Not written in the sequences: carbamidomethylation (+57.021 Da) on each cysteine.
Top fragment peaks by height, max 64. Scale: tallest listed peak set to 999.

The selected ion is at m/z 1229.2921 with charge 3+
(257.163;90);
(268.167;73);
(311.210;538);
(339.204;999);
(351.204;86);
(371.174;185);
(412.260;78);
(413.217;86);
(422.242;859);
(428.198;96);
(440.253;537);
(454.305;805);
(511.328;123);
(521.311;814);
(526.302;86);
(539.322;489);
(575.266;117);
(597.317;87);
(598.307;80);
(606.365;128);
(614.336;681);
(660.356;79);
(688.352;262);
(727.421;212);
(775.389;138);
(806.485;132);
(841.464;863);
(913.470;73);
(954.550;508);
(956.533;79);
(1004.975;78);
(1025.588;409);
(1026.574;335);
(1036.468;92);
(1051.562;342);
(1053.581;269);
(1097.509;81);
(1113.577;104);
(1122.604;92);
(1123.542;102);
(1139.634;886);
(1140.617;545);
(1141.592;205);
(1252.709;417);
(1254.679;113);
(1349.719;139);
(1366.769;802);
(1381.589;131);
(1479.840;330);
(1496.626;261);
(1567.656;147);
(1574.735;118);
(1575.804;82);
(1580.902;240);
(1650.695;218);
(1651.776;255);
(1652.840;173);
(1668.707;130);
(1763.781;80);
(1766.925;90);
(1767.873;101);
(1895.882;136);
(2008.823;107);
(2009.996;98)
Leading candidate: TVPAAVPGICFLSGGM[+15.9949]SEEDATLNLNAINLCPLPK, 0.85; or TVPAAVP[+15.9949]GICFLSGGMSEEDATLNLNAINLCPLPK, 0.05
Modifications: oxidation on M16
Molecular formula: C160H261N41O52S3
Monoisotopic mass: 3684.8201 Da
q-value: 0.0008
Organism: Homo sapiens
Measured neutral mass: 3684.854 Da
Order taken from the database: T1-A5, P7-I9, C10-F11, L12-A21, P32-K35
Peaks accounted for for the first candidate: 268.167 = int. VPA, 339.204 = int. VPAA, 351.204 = b4-H2O, 371.174 = int. LCP, 412.260 = a5, 413.217 = int. NLNA, 422.242 = b5-H2O, 428.198 = int. PGIC, 440.253 = b5, 454.305 = y4, 511.328 = a6, 521.311 = b6-H2O, 539.322 = b6, 575.266 = int. PGICF, 597.317 = y5-NH3, 614.336 = y5, 688.352 = int. PGICFL, 727.421 = y6, 806.485 = b9, 841.464 = y7, 954.550 = y8, 1025.588 = y9, 1113.577 = b11, 1122.604 = y10-NH3, 1139.634 = y10, 1252.709 = y11, 1349.719 = y12-NH3, 1366.769 = y12, 1479.840 = y13, 1580.902 = y14

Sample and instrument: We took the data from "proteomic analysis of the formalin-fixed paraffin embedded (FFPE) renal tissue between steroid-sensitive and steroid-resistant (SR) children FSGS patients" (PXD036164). Derived from Homo sapiens. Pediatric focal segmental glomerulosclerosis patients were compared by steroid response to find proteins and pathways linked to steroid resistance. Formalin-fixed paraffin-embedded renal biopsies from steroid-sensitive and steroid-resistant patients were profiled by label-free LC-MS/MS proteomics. Sample conditions: material: kidney biopsy, formalin-fixed paraffin-embedded; clinical group: focal segmental glomerulosclerosis (children). Peptides were produced with trypsin as the protease. Instrument: Q Exactive HF (fragmentation by HCD).